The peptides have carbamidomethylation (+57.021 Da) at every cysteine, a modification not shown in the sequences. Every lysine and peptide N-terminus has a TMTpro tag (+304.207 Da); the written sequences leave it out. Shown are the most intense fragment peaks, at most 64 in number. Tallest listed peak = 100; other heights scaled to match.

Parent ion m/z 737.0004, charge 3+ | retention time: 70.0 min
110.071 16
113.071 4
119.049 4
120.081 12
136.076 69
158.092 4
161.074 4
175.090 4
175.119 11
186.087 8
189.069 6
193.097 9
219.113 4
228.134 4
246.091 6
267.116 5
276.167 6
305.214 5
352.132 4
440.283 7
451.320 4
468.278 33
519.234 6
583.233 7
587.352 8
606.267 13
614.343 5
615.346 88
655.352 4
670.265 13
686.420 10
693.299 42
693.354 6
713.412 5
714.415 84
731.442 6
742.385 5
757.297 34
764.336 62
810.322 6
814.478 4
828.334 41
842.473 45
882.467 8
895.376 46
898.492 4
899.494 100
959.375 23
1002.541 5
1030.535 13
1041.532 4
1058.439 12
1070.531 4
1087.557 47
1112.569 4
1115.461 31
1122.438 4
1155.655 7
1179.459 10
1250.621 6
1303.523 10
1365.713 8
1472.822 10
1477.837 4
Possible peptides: {"YFVQGMGYMASSCM[Oxidation]TR": "almost certain"}
Elemental formula: C88[13C]7H146N22[15N]2O28S4 | Mass error: -0.1 ppm | Bond coverage: 14 of 15 | Protein match: Protein NDRG2 (Ndrg2, Q8VBU2) | Location: 309-324 | Protein's organism: Rattus norvegicus
Explained peaks: immonium F = 120.08; immonium Y = 136.08; y1-NH3 = 158.09; int(GM-CO) = 161.07; y1 = 175.12; int(QG) = 186.09; int(GM) = 189.07; int(VQ) = 228.13; int(GMG) = 246.09; y2 = 276.17; intact tag = 305.21; int(MGY) = 352.13; a1 = 440.28; b1 = 468.28; y4-CH4SO = 519.23; y4 = 583.23; a2 = 587.35; y5-CH4SO = 606.27; b2 = 615.35; y5 = 670.27; a3 = 686.42; y6-CH4SO = 693.30; b3 = 714.42; y6 = 757.30; y7-CH4SO = 764.34; y7-H2O = 810.32; a4 = 814.48; y7 = 828.33; b4 = 842.47; b5-NH3 = 882.47; y8-CH4SO = 895.38; b5 = 899.49; y8 = 959.38; a6 = 1002.54; b6 = 1030.54; y9-CH4SO = 1058.44; b7-NH3 = 1070.53; b7 = 1087.56; y10-CH4SO = 1115.46; y9 = 1122.44; y10 = 1179.46; b8 = 1250.62; y12-CH4SO = 1303.52

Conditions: The sample is from Rattus norvegicus. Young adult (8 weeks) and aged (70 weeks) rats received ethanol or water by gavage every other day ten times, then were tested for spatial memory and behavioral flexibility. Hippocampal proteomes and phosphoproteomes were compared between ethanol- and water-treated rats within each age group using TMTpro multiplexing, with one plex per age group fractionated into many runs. Sample conditions: material: hippocampus; time: aged (70 weeks old at start); tmt mix: ethanol gavage and water gavage rats; fraction: 16. The digest was prepared with trypsin. Acquired on Q Exactive HF.